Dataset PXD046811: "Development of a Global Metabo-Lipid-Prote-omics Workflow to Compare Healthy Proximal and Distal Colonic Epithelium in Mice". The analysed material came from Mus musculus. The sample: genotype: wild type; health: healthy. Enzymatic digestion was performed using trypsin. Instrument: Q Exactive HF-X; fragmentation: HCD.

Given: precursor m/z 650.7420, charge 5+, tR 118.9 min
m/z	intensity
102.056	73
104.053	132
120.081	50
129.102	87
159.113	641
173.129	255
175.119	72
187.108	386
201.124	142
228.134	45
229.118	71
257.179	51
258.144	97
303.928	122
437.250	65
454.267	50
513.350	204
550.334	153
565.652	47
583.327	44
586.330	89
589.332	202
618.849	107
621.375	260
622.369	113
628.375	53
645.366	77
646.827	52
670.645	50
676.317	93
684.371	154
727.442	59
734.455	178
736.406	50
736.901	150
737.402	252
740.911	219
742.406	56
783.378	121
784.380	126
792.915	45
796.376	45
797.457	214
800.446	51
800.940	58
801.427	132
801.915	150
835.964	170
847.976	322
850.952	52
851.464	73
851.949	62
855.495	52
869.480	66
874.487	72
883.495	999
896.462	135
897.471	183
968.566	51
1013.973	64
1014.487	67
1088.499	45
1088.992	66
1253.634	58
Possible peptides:
  QALEDLEKTSGHDHPDVATMLNILALVYR (0.60)
Peak assignments:
102.056	E immonium
104.053	M immonium
175.119	y1
437.250	y3
550.334	y4
621.375	y5
645.366	y11-NH3++
734.455	y6
835.964	y15-H2O++
1013.973	b19-H2O++
1088.499	b20++
1088.992	b20++ isotope
Probably mixed in: SVATLLMHMLQVDPLKR (3+), giving b2 187.108, b3 258.144, y4 513.350, y5 628.375, y6 727.442